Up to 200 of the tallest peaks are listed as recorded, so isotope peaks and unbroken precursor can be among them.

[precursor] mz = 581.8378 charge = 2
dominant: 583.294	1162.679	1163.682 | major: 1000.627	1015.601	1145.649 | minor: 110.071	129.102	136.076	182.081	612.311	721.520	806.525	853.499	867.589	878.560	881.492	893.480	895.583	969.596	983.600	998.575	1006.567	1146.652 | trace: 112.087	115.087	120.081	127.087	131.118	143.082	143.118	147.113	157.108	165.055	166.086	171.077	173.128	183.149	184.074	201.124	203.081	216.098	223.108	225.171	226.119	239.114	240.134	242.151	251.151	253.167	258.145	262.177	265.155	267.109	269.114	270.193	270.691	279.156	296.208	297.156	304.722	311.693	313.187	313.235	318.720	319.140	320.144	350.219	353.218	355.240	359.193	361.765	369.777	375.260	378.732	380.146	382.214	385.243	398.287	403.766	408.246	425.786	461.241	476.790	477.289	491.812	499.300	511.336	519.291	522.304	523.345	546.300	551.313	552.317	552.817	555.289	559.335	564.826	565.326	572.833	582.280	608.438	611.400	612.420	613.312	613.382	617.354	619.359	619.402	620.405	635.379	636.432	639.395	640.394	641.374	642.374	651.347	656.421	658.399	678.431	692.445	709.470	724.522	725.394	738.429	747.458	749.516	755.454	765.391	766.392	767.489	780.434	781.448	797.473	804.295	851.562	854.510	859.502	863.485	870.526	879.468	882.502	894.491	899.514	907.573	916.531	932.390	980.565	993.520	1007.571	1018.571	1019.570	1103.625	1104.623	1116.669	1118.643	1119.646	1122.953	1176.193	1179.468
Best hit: RLKNERTVF
Confidence in the match: 0.90
Elemental formula: C51H87N17O14; Precursor error: -0.7 ppm; Explained intensity: 7%; Protein: RNA-binding protein 34 (RBM34, P42696); Protein's organism: Homo sapiens; Measured neutral mass: 1161.661 Da; Order not fixed by the main ion series: none
Fragment annotation:
  166.086 y1
  265.155 y2
  522.304 y4
  651.347 y5
  765.391 y6
  893.480 y7
  1006.567 y8
  270.193 b2
  398.287 b3
  641.374 b5
  797.473 b6
  499.300 b8^2
  253.167 b2-NH3
  881.492 b7-NH3
  980.565 b8-NH3
  572.833 precursor-H2O^2
  112.087 R-NH3 immonium
  120.081 F immonium
  642.374 b5+i
  766.392 y6+i
  882.502 b7-NH3+i
  894.491 y7+i
  1007.571 y8+i

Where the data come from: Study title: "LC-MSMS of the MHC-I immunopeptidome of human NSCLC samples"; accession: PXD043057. Species of origin: Homo sapiens. Sample conditions: material: lung tumor tissue; clinical group: non-small cell lung carcinoma; extract: MHC class I immunoprecipitation (W6/32), eluted peptides. Take into account that no protease digestion was applied to these peptides. Acquired on orbitrap.